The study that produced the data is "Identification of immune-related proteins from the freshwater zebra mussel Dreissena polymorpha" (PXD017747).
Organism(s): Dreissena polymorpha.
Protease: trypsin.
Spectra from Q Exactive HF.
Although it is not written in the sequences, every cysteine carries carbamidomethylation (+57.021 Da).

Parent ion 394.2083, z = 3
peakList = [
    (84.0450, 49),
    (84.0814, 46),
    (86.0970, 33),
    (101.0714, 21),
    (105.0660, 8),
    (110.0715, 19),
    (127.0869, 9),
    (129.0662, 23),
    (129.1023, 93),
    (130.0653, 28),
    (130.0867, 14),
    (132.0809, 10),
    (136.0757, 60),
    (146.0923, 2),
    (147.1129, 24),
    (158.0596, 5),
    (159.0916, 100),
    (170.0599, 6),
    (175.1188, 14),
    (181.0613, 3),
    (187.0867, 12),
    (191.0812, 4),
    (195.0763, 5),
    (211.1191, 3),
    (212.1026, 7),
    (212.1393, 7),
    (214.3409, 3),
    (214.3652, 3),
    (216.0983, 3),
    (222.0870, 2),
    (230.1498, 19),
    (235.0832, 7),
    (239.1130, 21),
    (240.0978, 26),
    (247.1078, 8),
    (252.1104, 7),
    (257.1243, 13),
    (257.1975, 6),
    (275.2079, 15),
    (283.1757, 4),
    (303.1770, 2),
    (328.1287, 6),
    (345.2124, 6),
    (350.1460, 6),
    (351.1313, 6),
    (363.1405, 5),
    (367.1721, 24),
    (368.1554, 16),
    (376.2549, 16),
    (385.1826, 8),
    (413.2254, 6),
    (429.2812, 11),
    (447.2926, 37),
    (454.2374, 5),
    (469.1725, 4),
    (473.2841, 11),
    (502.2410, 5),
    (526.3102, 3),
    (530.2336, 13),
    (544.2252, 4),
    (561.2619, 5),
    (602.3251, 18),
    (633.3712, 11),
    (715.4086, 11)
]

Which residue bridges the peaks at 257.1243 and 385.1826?
They sit 128.0583 apart, and that matches glutamine (Q) (residue mass 128.0586).

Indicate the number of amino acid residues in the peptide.
Residue count: 9.

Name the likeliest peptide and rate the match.
  QQQYWATKK (firm, 99%)

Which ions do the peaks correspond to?
y1+: 147.1129
y2+: 275.2079
y3+: 376.2549
y4+: 447.2926
y5+: 633.3712
b2+: 257.1243
b3+: 385.1826
y1-H2O+: 129.1023
y1-NH3+: 130.0867
y2-H2O+: 257.1975
y4-H2O+: 429.2812
y7-NH3++: 454.2374
b2-H2O+: 239.1130
b2-NH3+: 240.0978
b3-H2O+: 367.1721
b3-NH3+: 368.1554
b4-H2O+: 530.2336
a1+: 101.0714
int. TK-H2O: 212.1393
int. TK: 230.1498
imm(Q-NH3): 84.0450
imm(K-NH3): 84.0814
imm(Y): 136.0757
imm(W): 159.0916

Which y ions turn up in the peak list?
y1, y2, y3, y4 and y5.

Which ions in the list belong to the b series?
b2 and b3.

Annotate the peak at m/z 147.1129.
Ion: y1+. m/z: 147.1129. Corresponds to the last residue (K), charge 1+.